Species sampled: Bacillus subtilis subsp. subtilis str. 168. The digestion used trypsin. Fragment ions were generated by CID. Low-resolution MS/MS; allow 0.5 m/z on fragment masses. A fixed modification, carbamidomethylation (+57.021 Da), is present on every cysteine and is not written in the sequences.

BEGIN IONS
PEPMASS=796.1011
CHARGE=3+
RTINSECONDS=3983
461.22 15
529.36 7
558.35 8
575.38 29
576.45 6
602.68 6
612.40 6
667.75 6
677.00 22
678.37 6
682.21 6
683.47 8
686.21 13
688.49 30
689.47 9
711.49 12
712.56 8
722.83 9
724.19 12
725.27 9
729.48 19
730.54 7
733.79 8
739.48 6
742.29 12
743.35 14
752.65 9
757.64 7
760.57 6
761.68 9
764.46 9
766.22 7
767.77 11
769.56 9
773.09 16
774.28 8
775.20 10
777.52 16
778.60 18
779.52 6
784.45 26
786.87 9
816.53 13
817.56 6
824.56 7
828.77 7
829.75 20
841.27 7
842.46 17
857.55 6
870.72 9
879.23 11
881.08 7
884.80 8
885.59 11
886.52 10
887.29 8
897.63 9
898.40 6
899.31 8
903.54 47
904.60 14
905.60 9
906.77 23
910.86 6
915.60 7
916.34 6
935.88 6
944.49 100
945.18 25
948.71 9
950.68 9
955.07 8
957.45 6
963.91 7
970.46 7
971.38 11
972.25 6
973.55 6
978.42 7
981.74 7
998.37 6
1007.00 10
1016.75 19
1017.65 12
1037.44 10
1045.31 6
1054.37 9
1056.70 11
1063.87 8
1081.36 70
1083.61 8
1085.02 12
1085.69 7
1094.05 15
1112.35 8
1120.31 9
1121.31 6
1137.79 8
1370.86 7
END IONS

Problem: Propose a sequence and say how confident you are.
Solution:
- AELNTTVLDVNSLLSQLNSLNK: secure, 99%

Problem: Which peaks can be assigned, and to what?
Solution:
461.22 y4
575.38 y5
688.49 y6
816.53 y7
903.54 y8
1016.75 y9
773.09 y14²⁺
829.75 y15²⁺
879.23 y16²⁺
1037.44 y19²⁺
529.36 b5
729.48 b7
842.46 b8
957.45 b9
1056.70 b10
1370.86 b13
686.21 b13²⁺
906.77 b17²⁺
1007.00 b19²⁺
558.35 y5-NH3
612.40 b6-H2O
824.56 b8-H2O
677.00 b13-H2O²⁺
897.63 b17-H2O²⁺
576.45 y5+i
689.47 y6+i
730.54 b7+i
817.56 y7+i
904.60 y8+i
1017.65 y9+i

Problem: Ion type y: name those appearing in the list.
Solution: y4, y5, y6, y7, y8, y9, y14, y15, y16 and y19.